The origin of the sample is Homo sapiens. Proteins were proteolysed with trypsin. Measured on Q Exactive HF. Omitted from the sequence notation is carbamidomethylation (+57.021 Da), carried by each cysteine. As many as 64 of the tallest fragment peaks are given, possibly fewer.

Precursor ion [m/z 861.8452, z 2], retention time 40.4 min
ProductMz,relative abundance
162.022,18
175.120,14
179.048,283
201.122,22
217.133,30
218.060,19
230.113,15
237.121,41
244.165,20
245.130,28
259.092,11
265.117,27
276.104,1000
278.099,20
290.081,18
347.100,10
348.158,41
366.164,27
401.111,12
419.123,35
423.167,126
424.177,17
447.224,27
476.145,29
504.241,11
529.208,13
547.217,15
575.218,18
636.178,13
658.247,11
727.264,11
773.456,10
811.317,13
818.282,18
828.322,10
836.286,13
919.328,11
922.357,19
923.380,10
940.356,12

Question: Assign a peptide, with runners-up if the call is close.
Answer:
1) TYTVGCEECTVFPC - secure, 99%

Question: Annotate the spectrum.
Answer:
  179.048 y(1)
  276.104 y(2)
  423.167 y(3)
  265.117 b(2)
  366.164 b(3)
  811.317 b(7)
  940.356 b(8)
  348.158 b(3)-H2O
  447.224 b(4)-H2O
  504.241 b(5)-H2O
  922.357 b(8)-H2O
  237.121 a(2)
  201.122 int TV
  218.060 int GC
  259.092 int EE
  290.081 int CE
  347.100 int GCE
  401.111 int CEE-H2O
  419.123 int CEE
  476.145 int GCEE

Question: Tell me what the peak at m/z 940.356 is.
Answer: The signal at m/z 940.356 is annotated b(8): the first 8 residues (TYTVGCEE), charge 1+.